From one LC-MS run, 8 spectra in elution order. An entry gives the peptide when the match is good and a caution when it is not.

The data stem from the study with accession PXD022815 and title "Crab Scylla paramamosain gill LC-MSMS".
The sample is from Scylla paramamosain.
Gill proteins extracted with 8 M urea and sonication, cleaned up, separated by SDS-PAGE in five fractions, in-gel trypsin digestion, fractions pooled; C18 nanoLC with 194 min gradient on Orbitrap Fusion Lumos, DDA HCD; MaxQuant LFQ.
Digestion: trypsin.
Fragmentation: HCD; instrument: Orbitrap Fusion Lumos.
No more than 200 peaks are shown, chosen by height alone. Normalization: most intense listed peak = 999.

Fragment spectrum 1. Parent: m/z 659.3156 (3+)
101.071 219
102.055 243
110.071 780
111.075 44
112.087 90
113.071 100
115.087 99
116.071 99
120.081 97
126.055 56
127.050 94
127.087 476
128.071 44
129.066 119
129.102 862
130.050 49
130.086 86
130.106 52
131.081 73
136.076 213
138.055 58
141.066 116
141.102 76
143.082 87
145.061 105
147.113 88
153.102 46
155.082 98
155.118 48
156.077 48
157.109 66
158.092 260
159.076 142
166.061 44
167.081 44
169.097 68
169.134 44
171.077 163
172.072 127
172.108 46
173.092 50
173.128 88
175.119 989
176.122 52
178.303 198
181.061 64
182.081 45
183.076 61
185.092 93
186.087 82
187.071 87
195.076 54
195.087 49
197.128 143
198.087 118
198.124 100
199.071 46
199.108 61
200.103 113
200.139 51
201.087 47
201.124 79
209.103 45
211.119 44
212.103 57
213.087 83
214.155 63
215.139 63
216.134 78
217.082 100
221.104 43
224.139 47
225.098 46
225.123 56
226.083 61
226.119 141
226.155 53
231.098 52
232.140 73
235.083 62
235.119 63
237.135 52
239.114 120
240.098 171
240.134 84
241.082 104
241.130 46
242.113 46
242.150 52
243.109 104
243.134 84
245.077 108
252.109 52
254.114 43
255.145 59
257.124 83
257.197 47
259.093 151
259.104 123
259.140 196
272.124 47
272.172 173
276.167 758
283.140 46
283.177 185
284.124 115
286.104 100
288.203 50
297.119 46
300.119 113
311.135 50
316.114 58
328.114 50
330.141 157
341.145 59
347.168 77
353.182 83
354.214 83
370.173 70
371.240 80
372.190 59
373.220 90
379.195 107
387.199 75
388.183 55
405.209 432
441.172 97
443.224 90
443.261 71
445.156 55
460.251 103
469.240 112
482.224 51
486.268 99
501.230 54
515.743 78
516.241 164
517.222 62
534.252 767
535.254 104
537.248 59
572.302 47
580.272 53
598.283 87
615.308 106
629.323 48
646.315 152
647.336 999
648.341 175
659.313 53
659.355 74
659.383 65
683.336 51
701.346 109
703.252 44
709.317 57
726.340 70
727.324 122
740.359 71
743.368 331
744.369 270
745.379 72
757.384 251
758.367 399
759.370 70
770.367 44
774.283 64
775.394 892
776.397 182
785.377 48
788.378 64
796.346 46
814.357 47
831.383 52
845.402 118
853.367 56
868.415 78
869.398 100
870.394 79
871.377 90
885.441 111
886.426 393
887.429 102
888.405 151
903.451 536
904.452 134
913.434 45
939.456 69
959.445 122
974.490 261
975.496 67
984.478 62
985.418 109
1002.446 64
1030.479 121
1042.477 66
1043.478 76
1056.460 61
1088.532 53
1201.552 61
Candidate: KK[Carbamyl]ADEESGNAQQLEETR, 0.85
Modifications: carbamylation on K2 | Calculated monoisotopic mass: 1974.9243 Da | Precursor error: +0.4 ppm | Explained intensity: 54% | Protein's organism: Scylla paramamosain | Measured neutral mass: 1974.925 Da
Identified fragments:
y1 +R: 175.119
y2 +T: 276.167
y3 +E: 405.209
y4 +E: 534.252
y5 +L: 647.336
y6 +Q: 775.394
y7 +Q: 903.451
y8 +A: 974.490
y9 +N: 1088.532
b3 +KK[Carbamyl]A: 371.240
b4 +D: 486.268
b5 +E: 615.308
b7 +ES: 831.383
b8 +G: 888.405
b9 +N: 1002.446
b10²⁺ +A: 537.248
b11 +Q: 1201.552
y1-H2O: 157.109
y1-NH3: 158.092
y2-NH3: 259.140
y3-H2O: 387.199
y3-NH3: 388.183
y4-H2O: 516.241
y4-NH3: 517.222
y5-H2O: 629.323
y6-H2O: 757.384
y6-NH3: 758.367
y6-H2O²⁺: 379.195
y7-H2O: 885.441
y7-NH3: 886.426
y7-H2O²⁺: 443.224
b2-NH3: 283.177
b3-NH3: 354.214
b4-NH3: 469.240
b5-NH3: 598.283
b6-H2O: 726.340
b6-NH3: 727.324
b7-NH3: 814.357
b8-NH3: 871.377
b9-NH3: 985.418
b10-NH3: 1056.460
prec³⁺: 659.313
int SG-H2O: 127.050
int SG: 145.061
int AD-CO: 159.076
int GN: 172.072
int AQ-CO: 172.108
int NA: 186.087
int AD: 187.071
int ES-H2O: 199.071
int AQ: 200.103
int ET-H2O: 213.087
int QL-CO: 214.155
int LE-CO: 215.139
int ES: 217.082
int LE-H2O: 225.123
int ET: 231.098
int EE-H2O: 241.082
int QL: 242.150
int GNA: 243.109
int LE: 243.134
int DE: 245.077
int QQ: 257.124
int EE: 259.093
int SGN: 259.104
int ADE: 316.114
int SGNA: 330.141
int ADEE: 445.156
immonium Q: 101.071
immonium E: 102.055
immonium R-NH3: 112.087
y1+i: 176.122
y4+i: 535.254
y5+i: 648.341
y6-NH3+i: 759.370
y6+i: 776.397
y7-NH3+i: 887.429
y7+i: 904.452
y8+i: 975.496

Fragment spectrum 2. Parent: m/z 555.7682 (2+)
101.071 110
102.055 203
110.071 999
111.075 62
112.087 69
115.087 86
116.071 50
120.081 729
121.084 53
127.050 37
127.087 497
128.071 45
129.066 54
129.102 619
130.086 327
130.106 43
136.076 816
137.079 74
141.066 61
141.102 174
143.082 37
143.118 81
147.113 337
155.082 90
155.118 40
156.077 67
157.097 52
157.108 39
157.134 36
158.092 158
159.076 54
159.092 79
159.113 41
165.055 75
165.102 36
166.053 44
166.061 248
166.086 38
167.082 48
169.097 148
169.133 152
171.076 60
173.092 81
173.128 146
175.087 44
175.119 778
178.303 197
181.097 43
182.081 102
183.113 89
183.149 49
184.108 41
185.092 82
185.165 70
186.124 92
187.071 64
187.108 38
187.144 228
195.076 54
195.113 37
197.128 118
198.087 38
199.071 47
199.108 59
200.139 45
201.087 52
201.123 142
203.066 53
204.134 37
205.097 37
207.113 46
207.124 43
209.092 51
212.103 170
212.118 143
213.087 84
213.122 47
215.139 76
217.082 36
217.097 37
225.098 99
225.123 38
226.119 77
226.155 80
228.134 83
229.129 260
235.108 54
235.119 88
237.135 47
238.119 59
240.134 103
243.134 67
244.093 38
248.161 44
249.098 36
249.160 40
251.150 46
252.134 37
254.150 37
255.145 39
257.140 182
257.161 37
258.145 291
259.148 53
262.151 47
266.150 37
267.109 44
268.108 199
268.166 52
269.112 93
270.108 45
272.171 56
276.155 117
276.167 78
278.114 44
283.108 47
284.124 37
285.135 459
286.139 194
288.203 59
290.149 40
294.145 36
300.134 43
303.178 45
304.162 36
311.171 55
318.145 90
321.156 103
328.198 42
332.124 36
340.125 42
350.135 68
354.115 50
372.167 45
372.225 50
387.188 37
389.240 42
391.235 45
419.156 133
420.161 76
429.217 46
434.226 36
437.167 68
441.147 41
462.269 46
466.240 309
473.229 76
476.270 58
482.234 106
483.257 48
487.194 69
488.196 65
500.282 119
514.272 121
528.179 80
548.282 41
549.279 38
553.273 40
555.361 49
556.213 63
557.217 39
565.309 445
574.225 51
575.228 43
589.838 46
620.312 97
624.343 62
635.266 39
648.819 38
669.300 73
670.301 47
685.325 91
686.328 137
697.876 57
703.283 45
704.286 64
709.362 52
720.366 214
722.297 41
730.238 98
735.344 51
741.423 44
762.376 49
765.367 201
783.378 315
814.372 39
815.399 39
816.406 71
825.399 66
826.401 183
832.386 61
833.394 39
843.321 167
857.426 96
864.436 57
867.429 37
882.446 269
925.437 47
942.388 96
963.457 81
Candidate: FHSDFSIEK at M+1, 0.70
Measured neutral mass: 1109.522 Da (M+1 peak)
Identified fragments:
y1 +K: 147.113
y2 +E: 276.155
y3 +I: 389.240
y4 +S: 476.270
y7 +SDF: 825.399
b2 +FH: 285.135
b3 +S: 372.167
b4 +D: 487.194
y1-H2O: 129.102
y1-NH3: 130.086
y2-H2O: 258.145
b6-H2O: 703.283
a2: 257.140
int SDF-H2O: 332.124
int HSD: 340.125
int SDF: 350.135
int SDFS: 437.167
immonium E: 102.055
immonium H: 110.071
immonium F: 120.081
immonium H+i: 111.075
immonium F+i: 121.084
y1-H2O+i: 130.106
y2-H2O+i: 259.148
b2+i: 286.139
b6-H2O+i: 704.286
y7+i: 826.401

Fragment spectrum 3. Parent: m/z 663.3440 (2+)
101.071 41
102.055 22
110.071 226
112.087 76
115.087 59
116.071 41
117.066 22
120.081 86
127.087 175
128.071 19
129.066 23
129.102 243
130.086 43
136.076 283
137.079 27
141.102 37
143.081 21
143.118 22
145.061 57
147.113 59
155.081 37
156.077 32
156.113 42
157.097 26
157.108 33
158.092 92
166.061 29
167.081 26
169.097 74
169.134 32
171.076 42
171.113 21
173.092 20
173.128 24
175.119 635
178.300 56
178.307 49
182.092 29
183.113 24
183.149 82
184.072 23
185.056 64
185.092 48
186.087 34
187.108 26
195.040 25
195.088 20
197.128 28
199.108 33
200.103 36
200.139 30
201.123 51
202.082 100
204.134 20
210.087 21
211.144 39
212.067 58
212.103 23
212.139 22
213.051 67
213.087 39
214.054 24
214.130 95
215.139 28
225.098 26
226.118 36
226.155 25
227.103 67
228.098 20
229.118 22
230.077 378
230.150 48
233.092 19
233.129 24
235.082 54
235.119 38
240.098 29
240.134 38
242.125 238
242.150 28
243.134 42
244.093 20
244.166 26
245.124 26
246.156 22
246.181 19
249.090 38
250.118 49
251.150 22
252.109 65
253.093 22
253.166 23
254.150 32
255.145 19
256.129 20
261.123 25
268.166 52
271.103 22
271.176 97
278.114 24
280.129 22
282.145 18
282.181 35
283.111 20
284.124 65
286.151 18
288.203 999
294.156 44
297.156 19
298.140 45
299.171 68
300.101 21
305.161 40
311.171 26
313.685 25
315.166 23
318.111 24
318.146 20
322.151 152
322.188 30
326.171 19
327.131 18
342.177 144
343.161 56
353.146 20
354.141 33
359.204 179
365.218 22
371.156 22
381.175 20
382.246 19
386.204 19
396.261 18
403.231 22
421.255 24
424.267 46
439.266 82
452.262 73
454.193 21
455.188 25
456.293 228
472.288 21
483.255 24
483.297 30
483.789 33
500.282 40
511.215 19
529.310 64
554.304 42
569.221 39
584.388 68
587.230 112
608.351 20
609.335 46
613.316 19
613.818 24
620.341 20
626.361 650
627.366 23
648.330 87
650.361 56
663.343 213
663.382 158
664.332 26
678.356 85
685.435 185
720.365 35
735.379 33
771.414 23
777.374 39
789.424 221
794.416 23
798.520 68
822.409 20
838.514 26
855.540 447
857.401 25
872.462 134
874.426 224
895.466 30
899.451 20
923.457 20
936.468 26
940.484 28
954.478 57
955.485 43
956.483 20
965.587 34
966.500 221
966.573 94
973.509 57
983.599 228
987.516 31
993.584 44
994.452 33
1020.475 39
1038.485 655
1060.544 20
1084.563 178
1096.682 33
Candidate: [Formyl]-GRPLPEGSTDIR, 0.70
Measured neutral mass: 1324.673 Da
Identified fragments:
y1 +R: 175.119
y2 +I: 288.203
y3 +D: 403.231
y6 +GST: 648.330
y7 +E: 777.374
y8 +P: 874.426
y9 +L: 987.516
y10 +P: 1084.563
b2 +[Formyl]-GR: 242.125
b4 +PL: 452.262
b6 +PE: 678.356
b7 +G: 735.379
b8 +S: 822.409
b9 +T: 923.457
b10 +D: 1038.485
y1-H2O: 157.108
y1-NH3: 158.092
y2-NH3: 271.176
y3-NH3: 386.204
y8-NH3: 857.401
b2-NH3: 225.098
b3-NH3: 322.151
b10-H2O: 1020.475
a2: 214.130
a4: 424.267
a6: 650.361
a8: 794.416
a9: 895.466
prec²⁺: 663.343
int PEG: 284.124
int PEGS: 371.156
int PEGSTD: 587.230
immonium E: 102.055
immonium R-NH3: 112.087

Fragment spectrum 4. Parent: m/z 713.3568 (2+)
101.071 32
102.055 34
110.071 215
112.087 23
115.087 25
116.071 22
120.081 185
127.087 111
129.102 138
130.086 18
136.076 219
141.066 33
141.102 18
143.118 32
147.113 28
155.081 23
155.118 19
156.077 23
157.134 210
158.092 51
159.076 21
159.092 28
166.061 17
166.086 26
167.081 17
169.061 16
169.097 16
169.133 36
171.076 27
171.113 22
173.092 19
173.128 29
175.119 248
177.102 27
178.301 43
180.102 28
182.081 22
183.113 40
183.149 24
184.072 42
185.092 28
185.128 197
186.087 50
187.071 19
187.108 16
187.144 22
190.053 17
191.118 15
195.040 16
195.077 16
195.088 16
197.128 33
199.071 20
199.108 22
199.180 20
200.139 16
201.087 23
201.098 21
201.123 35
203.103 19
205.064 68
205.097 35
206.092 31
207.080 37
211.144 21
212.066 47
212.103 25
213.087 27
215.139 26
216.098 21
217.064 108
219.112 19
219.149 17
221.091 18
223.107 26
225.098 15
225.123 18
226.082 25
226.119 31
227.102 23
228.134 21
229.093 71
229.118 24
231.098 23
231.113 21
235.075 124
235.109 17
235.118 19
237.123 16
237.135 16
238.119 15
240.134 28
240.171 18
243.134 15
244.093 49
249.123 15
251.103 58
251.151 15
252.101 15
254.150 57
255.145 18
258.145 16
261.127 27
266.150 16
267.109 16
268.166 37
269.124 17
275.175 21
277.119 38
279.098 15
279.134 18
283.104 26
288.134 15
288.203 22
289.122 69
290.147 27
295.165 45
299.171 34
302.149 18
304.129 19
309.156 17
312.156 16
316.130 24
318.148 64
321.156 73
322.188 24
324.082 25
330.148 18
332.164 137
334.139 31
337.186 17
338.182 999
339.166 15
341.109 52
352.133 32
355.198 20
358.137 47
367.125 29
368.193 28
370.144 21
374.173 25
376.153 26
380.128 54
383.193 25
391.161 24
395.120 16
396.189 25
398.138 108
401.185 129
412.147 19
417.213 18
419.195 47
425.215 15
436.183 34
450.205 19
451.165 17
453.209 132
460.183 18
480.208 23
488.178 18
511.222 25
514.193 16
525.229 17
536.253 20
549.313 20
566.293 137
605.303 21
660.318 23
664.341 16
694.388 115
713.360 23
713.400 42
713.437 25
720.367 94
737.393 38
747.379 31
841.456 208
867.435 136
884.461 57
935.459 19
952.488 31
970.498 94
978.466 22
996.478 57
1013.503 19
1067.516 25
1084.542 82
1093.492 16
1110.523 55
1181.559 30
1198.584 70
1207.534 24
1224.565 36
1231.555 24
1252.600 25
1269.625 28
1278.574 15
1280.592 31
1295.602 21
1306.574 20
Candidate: no peptide assigned
Measured neutral mass: 1424.699 Da

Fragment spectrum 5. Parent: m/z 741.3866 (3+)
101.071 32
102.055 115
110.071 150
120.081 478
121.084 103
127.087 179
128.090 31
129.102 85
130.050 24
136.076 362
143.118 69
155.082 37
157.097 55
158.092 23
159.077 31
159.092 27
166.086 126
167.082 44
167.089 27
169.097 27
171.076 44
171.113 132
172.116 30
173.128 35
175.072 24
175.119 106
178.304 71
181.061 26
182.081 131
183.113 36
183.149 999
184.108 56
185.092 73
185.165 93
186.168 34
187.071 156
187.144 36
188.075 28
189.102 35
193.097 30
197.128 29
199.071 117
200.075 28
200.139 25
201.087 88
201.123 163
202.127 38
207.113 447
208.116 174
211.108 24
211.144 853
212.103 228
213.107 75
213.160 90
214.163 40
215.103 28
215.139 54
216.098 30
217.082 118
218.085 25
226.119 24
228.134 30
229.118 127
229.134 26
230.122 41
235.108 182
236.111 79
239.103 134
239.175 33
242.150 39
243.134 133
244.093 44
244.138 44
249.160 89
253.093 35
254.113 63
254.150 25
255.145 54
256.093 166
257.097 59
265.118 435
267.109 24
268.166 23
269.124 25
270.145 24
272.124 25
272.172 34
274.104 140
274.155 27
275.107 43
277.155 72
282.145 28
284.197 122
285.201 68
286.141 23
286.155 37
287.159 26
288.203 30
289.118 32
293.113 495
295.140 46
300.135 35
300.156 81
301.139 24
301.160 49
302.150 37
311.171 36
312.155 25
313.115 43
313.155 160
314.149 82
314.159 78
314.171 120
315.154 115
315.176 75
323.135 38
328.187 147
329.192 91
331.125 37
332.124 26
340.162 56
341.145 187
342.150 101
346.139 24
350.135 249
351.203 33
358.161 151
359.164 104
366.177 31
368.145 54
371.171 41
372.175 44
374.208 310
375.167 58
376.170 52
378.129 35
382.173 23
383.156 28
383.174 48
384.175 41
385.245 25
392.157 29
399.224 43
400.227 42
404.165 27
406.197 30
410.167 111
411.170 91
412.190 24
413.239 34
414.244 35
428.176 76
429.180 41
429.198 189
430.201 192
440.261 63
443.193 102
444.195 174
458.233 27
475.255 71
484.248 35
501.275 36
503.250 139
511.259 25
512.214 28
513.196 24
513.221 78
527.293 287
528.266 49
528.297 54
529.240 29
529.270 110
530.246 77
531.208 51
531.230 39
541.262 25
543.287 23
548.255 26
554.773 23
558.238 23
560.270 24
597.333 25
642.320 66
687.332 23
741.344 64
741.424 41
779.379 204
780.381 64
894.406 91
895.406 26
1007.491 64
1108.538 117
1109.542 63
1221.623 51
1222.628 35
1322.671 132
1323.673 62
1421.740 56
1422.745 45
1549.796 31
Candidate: IPSSSSIQVTLTLDHDSPAPR at M+1, 0.99
Modifications: none | Calculated monoisotopic mass: 2220.1386 Da | Explained intensity: 24% | Protein's organism: Scylla paramamosain | Measured neutral mass: 2221.138 Da (M+1 peak)
Identified fragments:
y1 +R: 175.119
y2 +P: 272.172
y4 +PA: 440.261
y5 +S: 527.293
y6 +D: 642.320
y7 +H: 779.379
y8 +D: 894.406
y9 +L: 1007.491
y10 +T: 1108.538
y10²⁺: 554.773
y11 +L: 1221.623
y12 +T: 1322.671
y13 +V: 1421.740
y14 +Q: 1549.796
b2 +IP: 211.144
y1-NH3: 158.092
y2-NH3: 255.145
y6-NH3²⁺: 313.155
b6-H2O: 541.262
a2: 183.149
int PSS-H2O: 254.113
int PSS: 272.124
int LDH: 366.177
immonium Q: 101.071
immonium H: 110.071
y5+i: 528.297
y7+i: 780.381
y8+i: 895.406
y10+i: 1109.542
y11+i: 1222.628
y12+i: 1323.673
y13+i: 1422.745

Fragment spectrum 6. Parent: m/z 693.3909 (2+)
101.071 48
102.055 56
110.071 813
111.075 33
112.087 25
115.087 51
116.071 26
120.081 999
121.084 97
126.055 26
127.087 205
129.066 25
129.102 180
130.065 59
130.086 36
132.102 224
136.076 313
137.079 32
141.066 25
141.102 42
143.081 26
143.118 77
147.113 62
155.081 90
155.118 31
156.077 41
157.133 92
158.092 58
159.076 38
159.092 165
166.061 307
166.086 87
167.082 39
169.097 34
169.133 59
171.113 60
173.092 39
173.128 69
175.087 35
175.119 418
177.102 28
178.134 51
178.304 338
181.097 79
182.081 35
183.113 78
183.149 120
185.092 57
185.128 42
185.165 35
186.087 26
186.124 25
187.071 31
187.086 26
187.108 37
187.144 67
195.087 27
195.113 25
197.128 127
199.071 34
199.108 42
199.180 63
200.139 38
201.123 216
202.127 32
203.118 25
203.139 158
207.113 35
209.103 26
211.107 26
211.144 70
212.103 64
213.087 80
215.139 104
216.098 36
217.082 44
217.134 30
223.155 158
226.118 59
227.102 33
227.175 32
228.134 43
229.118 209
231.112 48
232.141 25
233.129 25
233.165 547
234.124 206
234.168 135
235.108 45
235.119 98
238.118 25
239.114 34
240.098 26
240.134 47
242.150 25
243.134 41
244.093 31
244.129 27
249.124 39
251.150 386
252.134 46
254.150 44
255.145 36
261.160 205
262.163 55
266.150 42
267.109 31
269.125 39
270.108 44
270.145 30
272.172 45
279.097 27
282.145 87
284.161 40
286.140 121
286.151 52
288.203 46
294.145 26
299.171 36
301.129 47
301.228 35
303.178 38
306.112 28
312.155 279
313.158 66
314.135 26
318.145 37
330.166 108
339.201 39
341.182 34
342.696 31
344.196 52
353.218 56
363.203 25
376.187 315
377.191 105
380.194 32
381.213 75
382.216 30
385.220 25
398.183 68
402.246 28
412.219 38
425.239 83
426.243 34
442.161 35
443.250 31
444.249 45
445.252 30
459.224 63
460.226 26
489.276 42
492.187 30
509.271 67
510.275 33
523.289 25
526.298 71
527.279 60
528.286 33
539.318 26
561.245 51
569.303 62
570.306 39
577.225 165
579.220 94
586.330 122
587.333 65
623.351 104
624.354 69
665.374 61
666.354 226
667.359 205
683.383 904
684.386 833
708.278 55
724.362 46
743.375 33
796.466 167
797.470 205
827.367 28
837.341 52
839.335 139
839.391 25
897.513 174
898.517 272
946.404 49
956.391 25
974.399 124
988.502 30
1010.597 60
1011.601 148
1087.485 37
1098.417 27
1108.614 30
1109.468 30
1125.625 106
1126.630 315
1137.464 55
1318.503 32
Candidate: FIDLTLPPSVQR, 0.99
Modifications: none | Calculated monoisotopic mass: 1384.7715 Da | Precursor error: -3.0 ppm | Explained intensity: 33% | Protein's organism: Scylla paramamosain | Measured neutral mass: 1384.767 Da
Identified fragments:
y1 +R: 175.119
y2 +Q: 303.178
y3 +V: 402.246
y5 +PS: 586.330
y6 +P: 683.383
y7 +L: 796.466
y9 +LT: 1010.597
y10 +D: 1125.625
b2 +FI: 261.160
b3 +D: 376.187
b8: 897.513
y1-NH3: 158.092
y2-NH3: 286.151
y3-NH3: 385.220
y5-NH3: 569.303
y6-H2O: 665.374
y6-NH3: 666.354
a2: 233.165
int PSV-H2O: 266.150
int PPS: 282.145
int PSV: 284.161
int DLT-H2O: 312.155
int DLT: 330.166
int PPSV: 381.213
int PSVQ: 412.219
int IDLT: 443.250
int PPSVQ: 509.271
immonium Q: 101.071
immonium R-NH3: 112.087
immonium F: 120.081
immonium F+i: 121.084
a2+i: 234.168
b2+i: 262.163
int DLT-H2O+i: 313.158
b3+i: 377.191
int PPSV+i: 382.216
int PPSVQ+i: 510.275
y5-NH3+i: 570.306
y5+i: 587.333

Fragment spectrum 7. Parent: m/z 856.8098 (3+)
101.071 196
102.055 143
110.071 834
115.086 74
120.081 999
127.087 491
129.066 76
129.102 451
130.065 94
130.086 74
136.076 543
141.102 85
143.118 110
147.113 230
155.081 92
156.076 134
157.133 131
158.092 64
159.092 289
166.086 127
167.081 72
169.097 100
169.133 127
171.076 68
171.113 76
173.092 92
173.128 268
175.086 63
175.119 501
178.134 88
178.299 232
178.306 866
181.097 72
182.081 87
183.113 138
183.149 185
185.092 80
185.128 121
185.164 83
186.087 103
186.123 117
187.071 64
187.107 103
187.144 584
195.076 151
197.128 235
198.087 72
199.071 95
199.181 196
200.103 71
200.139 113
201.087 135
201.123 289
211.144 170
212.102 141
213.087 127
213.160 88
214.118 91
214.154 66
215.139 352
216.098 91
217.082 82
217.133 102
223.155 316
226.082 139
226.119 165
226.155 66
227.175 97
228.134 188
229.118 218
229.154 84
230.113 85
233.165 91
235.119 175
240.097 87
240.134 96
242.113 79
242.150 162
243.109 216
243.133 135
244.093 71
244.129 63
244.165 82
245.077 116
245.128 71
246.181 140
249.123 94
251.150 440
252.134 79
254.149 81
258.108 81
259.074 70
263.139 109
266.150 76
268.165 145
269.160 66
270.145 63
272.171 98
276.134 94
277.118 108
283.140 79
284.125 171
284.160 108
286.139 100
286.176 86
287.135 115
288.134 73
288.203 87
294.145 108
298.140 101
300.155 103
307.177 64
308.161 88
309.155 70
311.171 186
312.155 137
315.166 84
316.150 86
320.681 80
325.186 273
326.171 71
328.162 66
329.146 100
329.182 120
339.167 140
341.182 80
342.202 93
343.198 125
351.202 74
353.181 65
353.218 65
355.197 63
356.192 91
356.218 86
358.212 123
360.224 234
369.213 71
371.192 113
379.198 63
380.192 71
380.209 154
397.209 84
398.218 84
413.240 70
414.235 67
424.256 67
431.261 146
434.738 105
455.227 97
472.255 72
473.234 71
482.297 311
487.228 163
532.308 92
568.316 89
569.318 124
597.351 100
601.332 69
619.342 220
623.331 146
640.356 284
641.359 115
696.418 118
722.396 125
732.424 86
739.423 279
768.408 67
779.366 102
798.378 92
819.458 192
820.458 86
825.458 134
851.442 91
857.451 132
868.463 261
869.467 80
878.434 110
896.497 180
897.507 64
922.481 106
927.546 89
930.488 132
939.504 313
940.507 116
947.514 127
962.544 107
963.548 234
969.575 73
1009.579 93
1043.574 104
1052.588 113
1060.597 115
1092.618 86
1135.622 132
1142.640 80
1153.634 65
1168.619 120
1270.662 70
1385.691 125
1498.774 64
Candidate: HLFK[Carbamyl]AVEALTLNQLQSLSTANVK, 0.90
Modifications: carbamylation on K4 | Calculated monoisotopic mass: 2567.4071 Da | Precursor error: +0.2 ppm | Explained intensity: 34% | Measured neutral mass: 2567.408 Da
Identified fragments:
y1 +K: 147.113
y2 +V: 246.181
y3 +N: 360.224
y4 +A: 431.261
y5 +T: 532.308
y6 +S: 619.342
y7 +L: 732.424
y8 +S: 819.458
y9 +Q: 947.514
y10 +L: 1060.597
b2 +HL: 251.150
b3 +F: 398.218
b4 +K[Carbamyl]: 569.318
b5 +A: 640.356
b5²⁺: 320.681
b6 +V: 739.423
b7 +E: 868.463
b7²⁺: 434.738
b8 +A: 939.504
b9 +L: 1052.588
b10 +T: 1153.634
y1-H2O: 129.102
y1-NH3: 130.086
y2-NH3: 229.154
y3-NH3: 343.198
y4-NH3: 414.235
y6-H2O: 601.332
y9-NH3: 930.488
y10-NH3: 1043.574
b3-H2O: 380.209
b5-NH3: 623.331
b6-NH3: 722.396
b7-NH3: 851.442
b8-NH3: 922.481
b10-H2O: 1135.622
b10-H2O²⁺: 568.316
a2: 223.155
int ALT-H2O: 268.165
int ALT: 286.176
int TAN: 287.135
int AVE: 300.155
int TLN-H2O: 311.171
int TLN: 329.182
int LNQ: 356.192
int AVEA: 371.192
int VEAL: 413.240
immonium Q: 101.071
immonium E: 102.055
immonium H: 110.071
immonium F: 120.081
b5+i: 641.359
y8+i: 820.458
b7+i: 869.467
b8+i: 940.507

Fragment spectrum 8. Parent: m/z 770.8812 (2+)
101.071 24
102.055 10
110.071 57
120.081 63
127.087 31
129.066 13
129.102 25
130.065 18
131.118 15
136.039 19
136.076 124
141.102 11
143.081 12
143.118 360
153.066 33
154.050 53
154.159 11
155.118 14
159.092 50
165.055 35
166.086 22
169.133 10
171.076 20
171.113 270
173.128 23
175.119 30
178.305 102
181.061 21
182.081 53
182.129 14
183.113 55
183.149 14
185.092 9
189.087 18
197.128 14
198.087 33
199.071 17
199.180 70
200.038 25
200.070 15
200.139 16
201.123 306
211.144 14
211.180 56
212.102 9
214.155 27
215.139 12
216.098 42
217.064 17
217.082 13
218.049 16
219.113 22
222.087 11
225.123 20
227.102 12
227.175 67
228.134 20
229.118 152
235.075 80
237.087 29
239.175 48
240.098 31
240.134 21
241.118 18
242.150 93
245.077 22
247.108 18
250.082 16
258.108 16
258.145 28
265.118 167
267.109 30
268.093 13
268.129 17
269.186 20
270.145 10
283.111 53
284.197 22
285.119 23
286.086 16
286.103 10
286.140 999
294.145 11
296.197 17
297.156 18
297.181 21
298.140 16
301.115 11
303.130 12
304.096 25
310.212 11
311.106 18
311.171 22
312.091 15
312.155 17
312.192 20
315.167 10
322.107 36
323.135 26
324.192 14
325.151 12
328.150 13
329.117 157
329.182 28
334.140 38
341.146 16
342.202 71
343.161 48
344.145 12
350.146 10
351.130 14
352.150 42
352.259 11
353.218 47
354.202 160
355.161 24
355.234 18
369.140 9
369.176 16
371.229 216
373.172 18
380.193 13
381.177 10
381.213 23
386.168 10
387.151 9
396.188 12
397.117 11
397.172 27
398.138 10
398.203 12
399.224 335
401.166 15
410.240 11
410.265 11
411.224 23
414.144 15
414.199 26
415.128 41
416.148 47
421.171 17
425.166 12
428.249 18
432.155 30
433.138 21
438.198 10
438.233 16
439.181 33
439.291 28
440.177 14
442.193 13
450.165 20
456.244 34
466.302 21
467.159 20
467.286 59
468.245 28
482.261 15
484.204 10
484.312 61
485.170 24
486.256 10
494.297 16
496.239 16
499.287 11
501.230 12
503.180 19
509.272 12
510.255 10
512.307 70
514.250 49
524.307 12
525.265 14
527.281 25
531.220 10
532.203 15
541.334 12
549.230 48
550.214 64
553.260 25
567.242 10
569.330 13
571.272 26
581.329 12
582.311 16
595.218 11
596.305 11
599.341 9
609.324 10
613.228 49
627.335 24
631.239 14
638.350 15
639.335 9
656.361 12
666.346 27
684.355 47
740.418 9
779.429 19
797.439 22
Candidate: GIDILGDIIQSSM[Oxidation]Y, 0.99
Modifications: oxidation on M13 | Calculated monoisotopic mass: 1539.7491 Da | Precursor error: -0.8 ppm | Explained intensity: 58% | Measured neutral mass: 1539.748 Da
Identified fragments:
y1 +Y: 182.081
y2 +M[Oxidation]: 329.117
y3 +S: 416.148
y4 +S: 503.180
y5 +Q: 631.239
b2 +GI: 171.113
b3 +D: 286.140
b4 +I: 399.224
b5 +L: 512.307
b6 +G: 569.330
b7 +D: 684.355
b8 +I: 797.439
y2-CH4SO: 265.118
y2-H2O: 311.106
y3-CH4SO: 352.150
y3-H2O: 398.138
y4-CH4SO: 439.181
y4-H2O: 485.170
y5-CH4SO: 567.242
y5-H2O: 613.228
b3-H2O: 268.129
b4-H2O: 381.213
b5-H2O: 494.297
b7-H2O: 666.346
b8-H2O: 779.429
a2: 143.118
a3: 258.145
a4: 371.229
a5: 484.312
a6: 541.334
a7: 656.361
int QS-H2O: 198.087
int IL-CO: 199.180
int ID-CO: 201.123
int IQ-CO: 214.155
int QS: 216.098
int SM[Oxidation]-H2O: 217.064
int IL: 227.175
int ID: 229.118
int SM[Oxidation]: 235.075
int IQ: 242.150
int ILG: 284.197
int QSS-H2O: 285.119
int QSS: 303.130
int SSM[Oxidation]-H2O: 304.096
int IQS-H2O: 311.171
int SSM[Oxidation]: 322.107
int IQS: 329.182
int IDI: 342.202
int IIQ: 355.234
int QSSM[Oxidation]: 450.165
immonium Q: 101.071
immonium Y: 136.076